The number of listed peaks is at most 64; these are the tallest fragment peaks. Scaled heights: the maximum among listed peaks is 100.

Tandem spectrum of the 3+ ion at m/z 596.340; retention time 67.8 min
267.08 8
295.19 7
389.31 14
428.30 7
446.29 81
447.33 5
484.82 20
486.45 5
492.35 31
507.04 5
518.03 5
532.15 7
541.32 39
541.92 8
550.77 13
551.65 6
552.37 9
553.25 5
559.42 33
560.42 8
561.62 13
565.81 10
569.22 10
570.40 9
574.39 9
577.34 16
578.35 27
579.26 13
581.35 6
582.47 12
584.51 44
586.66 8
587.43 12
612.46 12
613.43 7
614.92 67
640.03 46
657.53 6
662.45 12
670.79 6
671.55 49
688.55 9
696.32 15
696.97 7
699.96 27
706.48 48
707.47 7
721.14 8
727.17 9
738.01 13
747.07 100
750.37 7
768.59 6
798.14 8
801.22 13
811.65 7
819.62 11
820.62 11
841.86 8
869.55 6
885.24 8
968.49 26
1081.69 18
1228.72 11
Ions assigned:
y3	389.31
y4-18	428.30
y4	446.29
y4 isotope	447.33
b9(2+)	484.82
b10(2+)	541.32
b5-18	552.37
y5	559.42
y5 isotope	560.42
y10(2+)	565.81
b11(2+)	614.92
b6	657.53
b12-18(2+)	662.45
b12(2+)	671.55
y6-18	688.55
b13(2+)	699.96
y6	706.48
y6 isotope	707.47
y13-18(2+)	721.14
b14(2+)	750.37
b15-18(2+)	798.14
y7	819.62
b8	869.55
b9	968.49
b10	1081.69
b11	1228.72
Putative IDs:
1) QVTLQSPDVIFIGTIR, firm
PTMs: none
Formula: C81H135N21O24
Monoisotopic mass: 1785.9989 Da
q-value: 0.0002
Precursor neutral mass: 1785.998 Da

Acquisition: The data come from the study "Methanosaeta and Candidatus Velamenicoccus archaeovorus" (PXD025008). Proteins were subjected to digestion with trypsin. MS instrument: LTQ Orbitrap Velos | fragmentation: CID. Fragments were measured at unit resolution, so match them within 0.5 m/z.